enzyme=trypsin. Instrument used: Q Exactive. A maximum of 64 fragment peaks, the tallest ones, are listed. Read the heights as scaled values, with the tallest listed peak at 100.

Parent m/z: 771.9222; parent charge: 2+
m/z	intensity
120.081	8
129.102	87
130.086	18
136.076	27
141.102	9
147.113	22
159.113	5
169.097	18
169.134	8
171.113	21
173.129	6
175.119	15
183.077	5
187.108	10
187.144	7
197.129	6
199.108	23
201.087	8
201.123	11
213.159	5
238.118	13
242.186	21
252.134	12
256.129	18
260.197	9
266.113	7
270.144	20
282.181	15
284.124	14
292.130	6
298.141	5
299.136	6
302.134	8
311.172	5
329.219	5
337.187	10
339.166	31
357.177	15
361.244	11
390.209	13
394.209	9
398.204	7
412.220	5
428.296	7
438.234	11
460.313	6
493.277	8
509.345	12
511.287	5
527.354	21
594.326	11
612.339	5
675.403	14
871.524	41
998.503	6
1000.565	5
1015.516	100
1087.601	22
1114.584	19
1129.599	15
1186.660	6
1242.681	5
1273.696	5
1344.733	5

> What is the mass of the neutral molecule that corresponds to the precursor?
Multiplying (m/z − 1.00728) by 2 gives a neutral mass of 1541.830 Da.

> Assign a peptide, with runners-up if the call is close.
  TPASVSEPVGGTVTIK (confidence 99%)

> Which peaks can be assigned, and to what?
129.10 y1-H2O+, 130.09 y1-NH3+, 147.11 y1+, 171.11 a2+, 199.11 b2+, 238.12 internal PAS-H2O, 242.19 y2-H2O+, 252.13 b3-H2O+, 256.13 internal PAS, 260.20 y2+, 270.14 b3+, 311.17 internal PVGG, 339.17 b4-H2O+, 357.18 b4+, 361.24 y3+, 412.22 internal PVGGT, 438.23 b5-H2O+, 460.31 y4+, 511.29 internal PVGGTV, 675.40 y7+, 871.52 y9+, 1000.57 y10+, 1087.60 y11+, 1186.66 y12+, 1273.70 y13+, 1344.73 y14+

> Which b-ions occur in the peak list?
b2, b3 and b4.